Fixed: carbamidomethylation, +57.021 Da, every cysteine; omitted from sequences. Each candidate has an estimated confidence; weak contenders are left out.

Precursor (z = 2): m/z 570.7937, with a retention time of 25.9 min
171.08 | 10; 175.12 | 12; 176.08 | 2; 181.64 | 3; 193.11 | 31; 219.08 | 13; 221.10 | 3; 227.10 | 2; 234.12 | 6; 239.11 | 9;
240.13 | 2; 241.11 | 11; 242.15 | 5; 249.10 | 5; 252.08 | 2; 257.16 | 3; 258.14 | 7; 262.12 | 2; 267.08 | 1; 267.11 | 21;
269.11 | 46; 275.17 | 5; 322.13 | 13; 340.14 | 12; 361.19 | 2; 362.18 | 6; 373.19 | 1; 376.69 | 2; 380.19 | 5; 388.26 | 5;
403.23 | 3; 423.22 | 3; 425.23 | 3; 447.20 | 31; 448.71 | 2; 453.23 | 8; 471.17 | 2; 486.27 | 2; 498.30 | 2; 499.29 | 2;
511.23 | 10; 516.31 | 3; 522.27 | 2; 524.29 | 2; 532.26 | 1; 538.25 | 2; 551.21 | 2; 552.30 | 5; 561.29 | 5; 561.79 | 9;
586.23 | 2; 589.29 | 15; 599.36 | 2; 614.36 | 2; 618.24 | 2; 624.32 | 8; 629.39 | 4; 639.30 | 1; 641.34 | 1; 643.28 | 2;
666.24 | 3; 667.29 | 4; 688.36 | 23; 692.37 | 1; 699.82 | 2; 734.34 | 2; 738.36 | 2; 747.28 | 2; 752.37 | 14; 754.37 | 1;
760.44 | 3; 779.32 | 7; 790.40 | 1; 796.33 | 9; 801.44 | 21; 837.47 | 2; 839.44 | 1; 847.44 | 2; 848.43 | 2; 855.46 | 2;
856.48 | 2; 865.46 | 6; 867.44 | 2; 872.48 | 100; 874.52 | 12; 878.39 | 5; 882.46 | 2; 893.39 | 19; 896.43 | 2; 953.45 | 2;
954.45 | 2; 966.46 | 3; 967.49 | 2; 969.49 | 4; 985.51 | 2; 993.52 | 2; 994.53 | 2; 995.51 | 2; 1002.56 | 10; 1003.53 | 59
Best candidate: HMAIVGELDR (almost certain, 99%)
Mods: none
Chemical formula: C48H81N15O15S
Monoisotopic mass: 1139.5757 Da
Explained intensity: 48%
Bond coverage: 7 of 9
Organism: Saccharomyces cerevisiae
Precursor neutral mass: 1139.573 Da
Order not fixed by the main ion series: G6-E7, L8-D9
Fragment annotation: y1 at 175.12 | y3 at 403.23 | y5 at 589.29 | y6 at 688.36 | y7 at 801.44 | y8 at 872.48 | y9 at 1003.53 | b2 at 269.11 | b3 at 340.14 | b4 at 453.23 | b5 at 552.30 | b7 at 738.36 | b9 at 966.46 | y8-NH3 at 855.46 | y9-H2O at 985.51 | b3-H2O at 322.13 | a2 at 241.11 | a4 at 425.23 | precursor-H2O++ at 561.79
Looks chimeric with: HELMIQLQK [z=2] - b2 at 267.11 | y2 at 275.17 | b3 at 380.19 | y3 at 388.26 | b4 at 511.23 | y4 at 516.31 | b5 at 624.32 | y5 at 629.39 | b6 at 752.37 | y6 at 760.44 | b7 at 865.46 | b8 at 993.52 | y8 at 1002.56

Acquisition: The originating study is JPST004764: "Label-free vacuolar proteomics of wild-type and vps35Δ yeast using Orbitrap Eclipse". Sample species: Saccharomyces cerevisiae. Conditions of this sample: strain: BY4741; material: isolated vacuoles; genotype: vps35 deletion; time: stationary phase. Cleaved with trypsin. Acquisition: HCD on Orbitrap Eclipse.